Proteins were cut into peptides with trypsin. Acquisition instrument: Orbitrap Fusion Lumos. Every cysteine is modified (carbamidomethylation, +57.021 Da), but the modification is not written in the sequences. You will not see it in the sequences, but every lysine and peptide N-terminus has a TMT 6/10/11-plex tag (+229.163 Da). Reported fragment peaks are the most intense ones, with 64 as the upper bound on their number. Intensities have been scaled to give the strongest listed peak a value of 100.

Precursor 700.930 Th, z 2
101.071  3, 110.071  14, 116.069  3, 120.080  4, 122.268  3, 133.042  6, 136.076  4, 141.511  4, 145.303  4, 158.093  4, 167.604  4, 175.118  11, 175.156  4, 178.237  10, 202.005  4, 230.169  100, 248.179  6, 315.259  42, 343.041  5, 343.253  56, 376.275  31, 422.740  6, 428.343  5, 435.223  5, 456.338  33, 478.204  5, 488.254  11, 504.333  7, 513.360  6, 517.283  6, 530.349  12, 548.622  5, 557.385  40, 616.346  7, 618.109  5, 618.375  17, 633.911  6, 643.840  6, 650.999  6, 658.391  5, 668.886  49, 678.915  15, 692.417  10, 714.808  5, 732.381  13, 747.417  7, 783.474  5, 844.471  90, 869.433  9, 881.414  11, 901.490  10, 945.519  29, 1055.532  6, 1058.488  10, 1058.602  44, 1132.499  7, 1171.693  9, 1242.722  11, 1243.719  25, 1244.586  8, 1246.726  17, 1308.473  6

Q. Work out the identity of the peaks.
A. 376.275 y(1)+ | 504.333 y(2)+ | 618.375 y(3)+ | 747.417 y(4)+ | 844.471 y(5)+ | 422.740 y(5)++ | 945.519 y(6)+ | 1058.602 y(7)+ | 343.253 b(1)+ | 456.338 b(2)+ | 557.385 b(3)+ | 783.474 b(5)+ | 315.259 a(1)+ | 428.343 a(2)+ | 692.417 prec-NH3++ | 101.071 immonium Q | 230.169 intact tag

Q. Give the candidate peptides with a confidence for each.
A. ILTPENQK
Probability correct: 99%

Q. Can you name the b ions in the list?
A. b1, b2, b3 and b5.